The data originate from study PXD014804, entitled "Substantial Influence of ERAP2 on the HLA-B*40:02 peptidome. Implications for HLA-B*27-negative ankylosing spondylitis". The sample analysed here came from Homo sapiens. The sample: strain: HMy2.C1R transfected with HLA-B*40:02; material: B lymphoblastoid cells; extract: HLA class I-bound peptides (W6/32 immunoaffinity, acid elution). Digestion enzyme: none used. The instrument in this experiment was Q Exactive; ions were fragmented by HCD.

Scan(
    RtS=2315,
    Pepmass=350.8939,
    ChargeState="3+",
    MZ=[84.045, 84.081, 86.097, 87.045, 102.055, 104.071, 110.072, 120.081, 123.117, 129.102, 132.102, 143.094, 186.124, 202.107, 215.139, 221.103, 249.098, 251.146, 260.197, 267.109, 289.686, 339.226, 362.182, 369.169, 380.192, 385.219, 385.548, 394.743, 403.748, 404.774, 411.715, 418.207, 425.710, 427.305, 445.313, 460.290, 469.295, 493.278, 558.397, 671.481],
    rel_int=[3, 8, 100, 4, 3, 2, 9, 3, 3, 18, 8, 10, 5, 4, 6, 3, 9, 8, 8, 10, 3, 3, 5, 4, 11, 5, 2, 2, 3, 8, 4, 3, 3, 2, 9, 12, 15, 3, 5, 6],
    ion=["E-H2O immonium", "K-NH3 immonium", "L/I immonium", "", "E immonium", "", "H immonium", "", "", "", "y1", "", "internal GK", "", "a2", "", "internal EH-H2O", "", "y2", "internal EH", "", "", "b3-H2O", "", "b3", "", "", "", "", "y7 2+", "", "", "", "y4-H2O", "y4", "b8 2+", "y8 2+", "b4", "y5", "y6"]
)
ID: IEHLIGKKL
Reliability: 99%
Modified residues: none
Elemental formula: C49H87N13O12
Calculated mass: 1049.6597 Da
Error: +0.1 ppm
Matched intensity: 74%
Cleavages seen: 7 of 8
Organism: Homo sapiens
Measured neutral mass: 1049.660 Da
Order not fixed by the main ion series: G6-K7